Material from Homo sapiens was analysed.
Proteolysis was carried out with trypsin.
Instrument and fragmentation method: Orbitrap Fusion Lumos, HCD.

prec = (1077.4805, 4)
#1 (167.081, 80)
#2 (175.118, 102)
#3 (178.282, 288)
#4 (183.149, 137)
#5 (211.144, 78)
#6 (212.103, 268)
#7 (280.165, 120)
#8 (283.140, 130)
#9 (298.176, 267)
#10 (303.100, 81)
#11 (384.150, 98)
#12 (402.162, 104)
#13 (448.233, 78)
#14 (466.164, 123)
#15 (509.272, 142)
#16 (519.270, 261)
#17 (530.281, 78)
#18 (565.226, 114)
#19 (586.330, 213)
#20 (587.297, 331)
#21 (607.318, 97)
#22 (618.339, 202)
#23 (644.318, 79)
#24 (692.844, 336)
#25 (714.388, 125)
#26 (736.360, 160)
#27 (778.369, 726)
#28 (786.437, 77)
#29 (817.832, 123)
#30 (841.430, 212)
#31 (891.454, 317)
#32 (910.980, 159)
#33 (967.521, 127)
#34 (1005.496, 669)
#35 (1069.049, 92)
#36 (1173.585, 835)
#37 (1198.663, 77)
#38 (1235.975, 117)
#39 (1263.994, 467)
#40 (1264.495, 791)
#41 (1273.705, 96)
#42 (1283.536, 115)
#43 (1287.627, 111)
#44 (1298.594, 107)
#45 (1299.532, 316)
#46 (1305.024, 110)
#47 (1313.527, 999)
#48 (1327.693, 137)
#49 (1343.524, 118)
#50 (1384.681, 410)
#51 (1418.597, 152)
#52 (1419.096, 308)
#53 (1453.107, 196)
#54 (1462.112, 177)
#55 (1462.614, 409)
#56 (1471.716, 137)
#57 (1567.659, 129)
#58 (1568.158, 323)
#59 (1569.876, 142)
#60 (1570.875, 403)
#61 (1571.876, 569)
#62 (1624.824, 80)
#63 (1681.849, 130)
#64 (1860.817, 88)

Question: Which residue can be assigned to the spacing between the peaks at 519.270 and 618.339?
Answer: The observed gap, 99.069, agrees with the residue mass of valine (V), 99.068.

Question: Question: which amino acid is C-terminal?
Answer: Arginine, i.e. R.

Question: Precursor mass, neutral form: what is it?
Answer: In daltons, 4305.893, from (m/z − 1.00728) × 4.

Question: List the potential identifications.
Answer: (ac)-MEYMAESTDRSPGHILC(cam)C(cam)EC(cam)GVPISPNPANIC(cam)VAC(cam)LR (very high, 99%)

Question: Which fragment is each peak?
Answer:
y1+: 175.12
PI-CO internal: 183.15
PI internal: 211.14
PN internal: 212.10
PIS-H2O internal: 280.17
NPA internal: 283.14
PIS internal: 298.18
b2+: 303.10
y3+: 448.23
b3+: 466.16
PISPN internal: 509.27
y4+: 519.27
y10++: 587.30
PNPANI internal: 607.32
y5+: 618.34
y11++: 644.32
y12++: 692.84
y13++: 736.36
y6+: 778.37
b14++: 817.83
y15++: 841.43
y7+: 891.45
y8+: 1005.50
y10+: 1173.59
b21++: 1263.99
b21++ iso1: 1264.50
y11+: 1287.63
b22-NH3++: 1305.02
b22++: 1313.53
b11+: 1343.52
y12+: 1384.68
b24++: 1418.60
b24++ iso1: 1419.10
b25-H2O++: 1453.11
b25++: 1462.11
b25++ iso1: 1462.61
y13+: 1471.72
b27++: 1567.66
b27++ iso1: 1568.16
y15+: 1681.85
b16+: 1860.82

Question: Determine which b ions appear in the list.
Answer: b2, b3, b11, b14, b16, b21, b22, b24, b25 and b27.